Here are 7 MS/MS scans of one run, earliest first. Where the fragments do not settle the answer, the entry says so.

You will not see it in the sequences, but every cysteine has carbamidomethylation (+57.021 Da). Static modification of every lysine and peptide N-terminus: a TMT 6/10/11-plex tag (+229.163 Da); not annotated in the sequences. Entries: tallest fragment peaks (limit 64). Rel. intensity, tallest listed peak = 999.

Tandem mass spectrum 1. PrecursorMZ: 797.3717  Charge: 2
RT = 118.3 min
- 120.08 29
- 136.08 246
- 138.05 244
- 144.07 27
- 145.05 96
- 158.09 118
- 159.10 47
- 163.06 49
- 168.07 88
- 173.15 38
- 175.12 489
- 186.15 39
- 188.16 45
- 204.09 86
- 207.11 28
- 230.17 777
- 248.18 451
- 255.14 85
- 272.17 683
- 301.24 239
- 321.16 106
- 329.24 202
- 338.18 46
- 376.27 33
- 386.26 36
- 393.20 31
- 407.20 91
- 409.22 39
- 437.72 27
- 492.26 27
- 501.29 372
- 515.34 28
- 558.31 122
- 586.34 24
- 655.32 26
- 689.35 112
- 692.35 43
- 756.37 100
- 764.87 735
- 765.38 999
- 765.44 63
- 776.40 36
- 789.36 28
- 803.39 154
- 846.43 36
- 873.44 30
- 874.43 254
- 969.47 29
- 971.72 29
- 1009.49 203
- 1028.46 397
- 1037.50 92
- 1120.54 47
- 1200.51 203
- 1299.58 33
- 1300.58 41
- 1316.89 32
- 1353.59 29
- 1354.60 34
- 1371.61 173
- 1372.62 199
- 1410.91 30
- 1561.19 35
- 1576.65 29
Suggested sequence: VGDGMNAYM(+15.99)AYR via the M+1 peak, 99%
Modified residues: oxidation on M9; Backbone bonds with an ion: 11 of 11
Peak assignments: y1 175.12 | y2 338.18 | y3 409.22 | b1 329.24 | b2 386.26 | b3 501.29 | b4 558.31 | b5 689.35 | b6 803.39 | b7 874.43 | b8 1037.50 | y1-NH3 158.09 | y2-NH3 321.16 | y4-CH4SO 492.26 | y5-CH4SO 655.32 | y9-CH4SO 1028.46 | y11-CH4SO 1200.51 | a1 301.24 | a7 846.43 | a8 1009.49 | p-CH4SO++ 764.87 | imm. Y 136.08 | whole tag 230.17 | p-CH4SO++ isotope 765.38

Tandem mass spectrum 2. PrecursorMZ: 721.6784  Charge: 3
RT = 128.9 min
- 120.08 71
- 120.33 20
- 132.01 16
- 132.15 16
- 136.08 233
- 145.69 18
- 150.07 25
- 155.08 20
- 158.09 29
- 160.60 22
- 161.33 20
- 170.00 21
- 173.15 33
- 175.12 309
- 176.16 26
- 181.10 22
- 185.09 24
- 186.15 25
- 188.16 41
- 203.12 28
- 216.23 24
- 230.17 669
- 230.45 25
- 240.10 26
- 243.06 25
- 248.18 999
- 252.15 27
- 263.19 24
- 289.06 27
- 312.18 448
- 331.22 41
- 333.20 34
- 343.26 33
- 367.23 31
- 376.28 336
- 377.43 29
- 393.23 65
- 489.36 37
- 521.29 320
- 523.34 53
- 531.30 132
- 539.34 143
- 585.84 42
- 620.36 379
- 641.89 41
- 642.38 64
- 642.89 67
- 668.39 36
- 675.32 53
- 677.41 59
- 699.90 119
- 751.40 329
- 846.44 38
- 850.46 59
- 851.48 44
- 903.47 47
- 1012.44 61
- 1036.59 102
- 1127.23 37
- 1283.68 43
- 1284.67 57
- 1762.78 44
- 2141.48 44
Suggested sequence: YQVMVN(+0.98)GQSSYTFDHR via the M+1 peak, 80%; else YQVMVNGQ(+0.98)SSYTFDHR via the M+1 peak, 5%
Peak assignments (top candidate): y1 175.12 | y2 312.18 | y5 675.32 | y8 1012.44 | b1 393.23 | b2 521.29 | b3 620.36 | b4 751.40 | b5 850.46 | y1-NH3 158.09 | imm. F 120.08 | imm. Y 136.08 | whole tag 230.17

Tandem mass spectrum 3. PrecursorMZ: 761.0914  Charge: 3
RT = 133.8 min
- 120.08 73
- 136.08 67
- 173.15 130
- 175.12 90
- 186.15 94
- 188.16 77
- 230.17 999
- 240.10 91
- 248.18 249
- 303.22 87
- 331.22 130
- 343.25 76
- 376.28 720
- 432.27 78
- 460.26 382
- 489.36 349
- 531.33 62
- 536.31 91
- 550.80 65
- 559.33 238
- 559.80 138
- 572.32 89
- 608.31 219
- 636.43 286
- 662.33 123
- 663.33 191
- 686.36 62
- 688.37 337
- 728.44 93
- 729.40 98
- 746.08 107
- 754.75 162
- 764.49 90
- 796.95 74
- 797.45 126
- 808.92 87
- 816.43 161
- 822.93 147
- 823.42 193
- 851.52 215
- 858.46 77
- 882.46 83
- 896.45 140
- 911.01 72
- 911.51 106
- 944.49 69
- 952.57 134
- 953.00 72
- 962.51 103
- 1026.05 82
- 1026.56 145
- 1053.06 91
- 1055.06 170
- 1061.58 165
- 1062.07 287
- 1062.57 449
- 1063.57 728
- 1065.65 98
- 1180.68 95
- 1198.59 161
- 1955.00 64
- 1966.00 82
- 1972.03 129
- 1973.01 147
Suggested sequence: TEVEQQRDLTSQFLK via the M+1 peak, 99%
Modified residues: only the fixed ones; Backbone bonds with an ion: 14 of 14
Peak assignments: y1 376.28 | y2 489.36 | y3 636.43 | y4 764.49 | y5 851.52 | y6 952.57 | y7 1065.65 | y8 1180.68 | y11++ 796.95 | y13++ 911.01 | b1 331.22 | b2 460.26 | b3 559.33 | b4 688.37 | b5 816.43 | b6 944.49 | b7++ 550.80 | b8++ 608.31 | b12++ 822.93 | b13++ 896.45 | b14++ 953.00 | b8-NH3 1198.59 | a1 303.22 | a2 432.27 | a3 531.33 | p-H2O+++ 754.75 | imm. F 120.08 | whole tag 230.17 | y11++ isotope 797.45 | b12++ isotope 823.42 | y13++ isotope 911.51

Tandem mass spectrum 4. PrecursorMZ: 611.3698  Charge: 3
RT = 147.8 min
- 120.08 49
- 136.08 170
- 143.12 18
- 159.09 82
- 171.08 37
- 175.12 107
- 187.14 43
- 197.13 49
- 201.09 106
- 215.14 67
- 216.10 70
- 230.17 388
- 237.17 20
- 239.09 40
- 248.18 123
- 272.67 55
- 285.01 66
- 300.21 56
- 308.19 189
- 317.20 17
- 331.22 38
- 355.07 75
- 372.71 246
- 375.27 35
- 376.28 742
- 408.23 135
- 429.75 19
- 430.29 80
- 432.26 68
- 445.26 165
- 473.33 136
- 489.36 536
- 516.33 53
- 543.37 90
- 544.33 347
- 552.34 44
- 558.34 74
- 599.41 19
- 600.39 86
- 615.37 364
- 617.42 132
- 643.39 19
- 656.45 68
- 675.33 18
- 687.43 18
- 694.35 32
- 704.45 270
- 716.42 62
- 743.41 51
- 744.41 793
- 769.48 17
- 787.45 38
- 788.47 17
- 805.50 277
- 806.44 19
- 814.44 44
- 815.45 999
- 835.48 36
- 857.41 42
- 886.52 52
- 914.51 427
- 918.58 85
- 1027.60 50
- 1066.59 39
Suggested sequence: SQVAEAVLTSQLK, 99%
Modified residues: only the fixed ones; Error: +3.0 ppm; Backbone bonds with an ion: 12 of 12
Peak assignments: y1 376.28 | y2 489.36 | y3 617.42 | y4 704.45 | y5 805.50 | y6 918.58 | b1 317.20 | b2 445.26 | b3 544.33 | b4 615.37 | b5 744.41 | b6 815.45 | b7 914.51 | b8 1027.60 | y3-H2O 599.41 | y3-NH3 600.39 | y4-NH3 687.43 | y5-NH3 788.47 | a3 516.33 | a5 716.42 | a6 787.45 | a7 886.52 | internal LT-CO 187.14 | internal LT-H2O 197.13 | internal AE 201.09 | internal LT 215.14 | internal SQ 216.10 | whole tag 230.17

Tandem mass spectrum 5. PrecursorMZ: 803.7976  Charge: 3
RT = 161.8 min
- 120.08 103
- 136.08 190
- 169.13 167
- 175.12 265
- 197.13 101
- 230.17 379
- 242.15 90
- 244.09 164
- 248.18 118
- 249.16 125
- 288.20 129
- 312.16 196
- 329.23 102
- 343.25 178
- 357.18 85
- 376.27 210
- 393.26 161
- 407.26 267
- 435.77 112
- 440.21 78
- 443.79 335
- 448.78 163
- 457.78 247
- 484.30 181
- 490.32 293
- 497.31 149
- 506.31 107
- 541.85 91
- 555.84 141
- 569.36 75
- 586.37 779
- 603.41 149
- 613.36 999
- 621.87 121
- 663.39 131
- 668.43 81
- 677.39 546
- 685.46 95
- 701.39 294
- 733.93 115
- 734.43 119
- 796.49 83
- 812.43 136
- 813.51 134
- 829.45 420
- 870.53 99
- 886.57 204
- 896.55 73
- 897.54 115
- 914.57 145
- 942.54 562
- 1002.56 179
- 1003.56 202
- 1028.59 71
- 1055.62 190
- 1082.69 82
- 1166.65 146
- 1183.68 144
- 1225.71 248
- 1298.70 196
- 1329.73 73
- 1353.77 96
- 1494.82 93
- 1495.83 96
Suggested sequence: RISVQTPVDQLLQDGLQLR via the M+1 peak, 99%
Modified residues: only the fixed ones; Backbone bonds with an ion: 13 of 18
Peak assignments: y1 175.12 | y2 288.20 | y5 586.37 | y6 701.39 | y7 829.45 | y8 942.54 | y9 1055.62 | y10 1183.68 | y11 1298.70 | y13 1494.82 | b4 685.46 | b5 813.51 | b5++ 407.26 | b6++ 457.78 | b7++ 506.31 | b8++ 555.84 | b9 1225.71 | b9++ 613.36 | b10 1353.77 | b10++ 677.39 | b11++ 733.93 | y7-NH3 812.43 | y10-NH3 1166.65 | b3-NH3 569.36 | b4-NH3 668.43 | b5-NH3 796.49 | b6-H2O 896.55 | b6-NH3 897.54 | b6-H2O++ 448.78 | b7-H2O++ 497.31 | internal PV-CO 169.13 | internal PV 197.13 | internal QL 242.15 | internal DQ 244.09 | internal PVD 312.16 | internal DQL 357.18 | internal PVDQ 440.21 | whole tag 230.17 | b11++ isotope 734.43 | y13 isotope 1495.83

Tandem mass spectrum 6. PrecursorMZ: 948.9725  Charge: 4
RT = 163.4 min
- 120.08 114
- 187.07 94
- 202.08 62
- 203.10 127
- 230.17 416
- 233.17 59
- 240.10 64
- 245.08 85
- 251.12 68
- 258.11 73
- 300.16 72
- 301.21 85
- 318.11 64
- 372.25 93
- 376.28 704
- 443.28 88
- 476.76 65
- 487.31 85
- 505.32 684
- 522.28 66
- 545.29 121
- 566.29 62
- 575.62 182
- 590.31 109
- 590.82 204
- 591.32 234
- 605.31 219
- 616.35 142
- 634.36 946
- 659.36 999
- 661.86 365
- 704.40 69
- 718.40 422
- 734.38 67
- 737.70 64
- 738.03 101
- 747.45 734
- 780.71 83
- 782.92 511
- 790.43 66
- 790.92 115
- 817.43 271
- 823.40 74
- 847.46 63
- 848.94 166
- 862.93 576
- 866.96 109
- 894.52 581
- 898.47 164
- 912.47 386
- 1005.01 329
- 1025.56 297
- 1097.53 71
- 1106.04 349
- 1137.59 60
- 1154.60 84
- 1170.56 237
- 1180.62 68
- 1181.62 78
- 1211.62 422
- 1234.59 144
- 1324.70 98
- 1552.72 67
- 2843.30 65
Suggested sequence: AAATDHRQELIECVANSDEQLGEMFLEEK via the M+1 peak, 99%
Modified residues: only the fixed ones; Backbone bonds with an ion: 23 of 28
Peak assignments: y1 376.28 | y2 505.32 | y3 634.36 | y4 747.45 | y5 894.52 | y6 1025.56 | y7 1154.60 | y8 1211.62 | y9 1324.70 | b1 301.21 | b2 372.25 | b3 443.28 | b5 659.36 | b7++ 476.76 | b9++ 605.31 | b10++ 661.86 | b11++ 718.40 | b12++ 782.92 | b12+++ 522.28 | b13++ 862.93 | b13+++ 575.62 | b14++ 912.47 | b16++ 1005.01 | b18++ 1106.04 | b18+++ 737.70 | b19++ 1170.56 | b19+++ 780.71 | b20++ 1234.59 | b20+++ 823.40 | y2-H2O 487.31 | y3-H2O 616.35 | b18-NH3++ 1097.53 | internal GE 187.07 | internal NS 202.08 | internal QE-H2O 240.10 | internal DE 245.08 | internal QE 258.11 | internal LGE 300.16 | internal GEM 318.11 | imm. F 120.08 | whole tag 230.17 | b18+++ isotope 738.03

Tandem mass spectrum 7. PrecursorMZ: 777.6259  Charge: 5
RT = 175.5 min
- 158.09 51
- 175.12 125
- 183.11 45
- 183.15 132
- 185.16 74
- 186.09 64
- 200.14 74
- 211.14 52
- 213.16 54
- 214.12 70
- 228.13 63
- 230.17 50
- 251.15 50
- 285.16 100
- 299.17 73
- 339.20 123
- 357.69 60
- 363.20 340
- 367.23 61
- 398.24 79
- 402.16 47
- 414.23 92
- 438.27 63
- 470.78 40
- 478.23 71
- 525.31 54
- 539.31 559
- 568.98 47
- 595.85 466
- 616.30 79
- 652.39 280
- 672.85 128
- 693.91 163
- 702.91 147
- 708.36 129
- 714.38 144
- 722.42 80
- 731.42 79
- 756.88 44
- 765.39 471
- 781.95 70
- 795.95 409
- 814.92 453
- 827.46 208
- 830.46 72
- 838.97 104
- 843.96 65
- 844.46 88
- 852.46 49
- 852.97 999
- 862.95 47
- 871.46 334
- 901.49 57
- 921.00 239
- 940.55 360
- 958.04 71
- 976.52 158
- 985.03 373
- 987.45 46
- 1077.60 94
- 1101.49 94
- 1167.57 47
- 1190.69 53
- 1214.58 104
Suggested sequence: HAFEIIHLLTGENPLQVLVNAIINSGPREDSTR via the M+1 peak, 98%
Modified residues: only the fixed ones; Backbone bonds with an ion: 24 of 32
Peak assignments: y1 175.12 | y3 363.20 | y4 478.23 | y11++ 616.30 | y12++ 672.85 | y13++ 708.36 | y14++ 765.39 | y15++ 814.92 | y16++ 871.46 | y17++ 921.00 | y18++ 985.03 | b1 367.23 | b2 438.27 | b4 714.38 | b4++ 357.69 | b5 827.46 | b5++ 414.23 | b6 940.55 | b6++ 470.78 | b7 1077.60 | b7++ 539.31 | b8 1190.69 | b8++ 595.85 | b9++ 652.39 | b10++ 702.91 | b11++ 731.42 | b12++ 795.95 | b13++ 852.97 | b13+++ 568.98 | b14++ 901.49 | b15++ 958.04 | y1-NH3 158.09 | y9-NH3 987.45 | y10-NH3 1101.49 | y11-NH3 1214.58 | y14-NH3++ 756.88 | y16-NH3++ 862.95 | y18-NH3++ 976.52 | b10-H2O++ 693.91 | b11-H2O++ 722.42 | b13-H2O++ 843.96 | b13-NH3++ 844.46 | internal PL-CO 183.15 | internal VL-CO 185.16 | internal NA 186.09 | internal QV-CO 200.14 | internal PL 211.14 | internal VL 213.16 | internal VN 214.12 | internal QV 228.13 | internal IH 251.15 | internal VNA 285.16 | internal NAI 299.17 | internal PLQ 339.20 | internal LVNA 398.24 | internal TGEN 402.16 | whole tag 230.17

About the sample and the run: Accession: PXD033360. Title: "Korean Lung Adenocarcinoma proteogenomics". The biological material was derived from Homo sapiens. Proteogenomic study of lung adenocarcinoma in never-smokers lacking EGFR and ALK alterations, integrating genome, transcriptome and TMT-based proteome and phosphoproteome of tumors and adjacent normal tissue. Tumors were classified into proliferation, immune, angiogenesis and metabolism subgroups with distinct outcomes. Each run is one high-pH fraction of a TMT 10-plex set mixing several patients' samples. The proteins underwent trypsin digestion. Fragmentation was carried out by HCD, with Q Exactive as the instrument.